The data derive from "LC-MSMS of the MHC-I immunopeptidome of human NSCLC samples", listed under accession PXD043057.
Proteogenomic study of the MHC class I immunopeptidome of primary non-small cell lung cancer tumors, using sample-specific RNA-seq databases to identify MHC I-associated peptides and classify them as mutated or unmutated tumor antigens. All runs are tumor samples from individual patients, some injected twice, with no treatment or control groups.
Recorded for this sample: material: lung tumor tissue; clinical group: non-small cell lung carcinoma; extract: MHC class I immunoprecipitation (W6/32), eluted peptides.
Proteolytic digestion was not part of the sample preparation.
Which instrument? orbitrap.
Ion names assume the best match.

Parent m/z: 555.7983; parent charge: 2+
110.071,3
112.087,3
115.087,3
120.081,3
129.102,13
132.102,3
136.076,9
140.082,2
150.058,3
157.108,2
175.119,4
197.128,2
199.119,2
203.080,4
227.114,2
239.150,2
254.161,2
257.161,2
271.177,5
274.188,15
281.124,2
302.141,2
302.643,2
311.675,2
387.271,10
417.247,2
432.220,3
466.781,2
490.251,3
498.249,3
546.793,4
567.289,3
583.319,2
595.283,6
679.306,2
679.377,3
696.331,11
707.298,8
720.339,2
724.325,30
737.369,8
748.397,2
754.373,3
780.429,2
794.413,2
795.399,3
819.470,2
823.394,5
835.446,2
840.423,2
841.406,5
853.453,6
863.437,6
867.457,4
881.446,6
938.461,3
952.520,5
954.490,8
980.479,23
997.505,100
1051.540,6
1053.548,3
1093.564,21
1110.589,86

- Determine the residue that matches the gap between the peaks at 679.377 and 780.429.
  Difference 101.052, in line with threonine (T) (residue mass 101.048).

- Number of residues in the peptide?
  The peptide is 9 residues long.

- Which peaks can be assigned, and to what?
  132.102 -> y1, 387.271 -> y3, 679.377 -> y5, 780.429 -> y6, 867.457 -> y7, 954.490 -> y8, 432.220 -> b4, 595.283 -> b5, 724.325 -> b6, 823.394 -> b7, 490.251 -> b8^2, 271.177 -> y2-NH3, 227.114 -> b2-NH3, 707.298 -> b6-NH3, 567.289 -> a5, 696.331 -> a6, 795.399 -> a7, 546.793 -> precursor-H2O^2, 1110.589 -> precursor, 112.087 -> imm. R-NH3, 136.076 -> imm. Y

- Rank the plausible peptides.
  RSSTYEVRL
How sure: 99%

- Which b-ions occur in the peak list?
  b4, b5, b6, b7 and b8.

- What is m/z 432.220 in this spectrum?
  That's b4 at m/z 432.220, in other words the first 4 residues (RSST), charge 1+.

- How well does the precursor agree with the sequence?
  The calculated value is m/z 555.7987, and the resulting error is -0.8 ppm.